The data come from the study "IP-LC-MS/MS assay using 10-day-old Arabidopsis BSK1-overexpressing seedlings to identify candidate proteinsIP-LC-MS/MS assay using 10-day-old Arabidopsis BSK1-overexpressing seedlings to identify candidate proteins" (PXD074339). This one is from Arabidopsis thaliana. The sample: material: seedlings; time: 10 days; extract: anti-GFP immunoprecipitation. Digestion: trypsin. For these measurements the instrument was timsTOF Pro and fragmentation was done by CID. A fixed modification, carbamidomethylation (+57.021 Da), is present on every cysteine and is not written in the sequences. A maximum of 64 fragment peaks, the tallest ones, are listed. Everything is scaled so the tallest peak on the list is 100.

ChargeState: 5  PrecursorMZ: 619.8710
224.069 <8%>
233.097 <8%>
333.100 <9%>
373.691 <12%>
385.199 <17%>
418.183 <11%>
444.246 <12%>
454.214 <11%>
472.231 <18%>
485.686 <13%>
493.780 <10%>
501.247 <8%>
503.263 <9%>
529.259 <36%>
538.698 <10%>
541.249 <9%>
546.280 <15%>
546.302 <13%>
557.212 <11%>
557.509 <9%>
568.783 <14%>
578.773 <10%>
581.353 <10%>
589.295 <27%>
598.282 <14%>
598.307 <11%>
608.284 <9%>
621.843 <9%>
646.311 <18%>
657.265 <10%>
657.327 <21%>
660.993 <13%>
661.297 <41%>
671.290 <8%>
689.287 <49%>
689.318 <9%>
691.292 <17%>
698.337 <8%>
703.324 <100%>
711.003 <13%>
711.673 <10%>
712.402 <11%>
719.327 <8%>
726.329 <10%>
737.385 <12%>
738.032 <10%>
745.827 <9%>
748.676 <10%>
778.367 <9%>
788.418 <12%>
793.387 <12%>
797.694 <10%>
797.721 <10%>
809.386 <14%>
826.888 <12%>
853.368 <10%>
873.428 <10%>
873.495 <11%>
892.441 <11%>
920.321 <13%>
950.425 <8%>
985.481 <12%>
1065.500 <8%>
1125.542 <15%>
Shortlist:
1) RGGGGSGCYNCGELGHISKDCGIGGGGGGGER | tentative
Measured neutral mass: 3094.319 Da
Fragment assignments:
  385.199 b5
  472.231 b6
  529.259 b7
  689.287 b8
  703.324 y9
  748.676 y23^3+
  826.888 y18-H2O^2+
  873.428 y11
  892.441 y19^2+
  985.481 y21^2+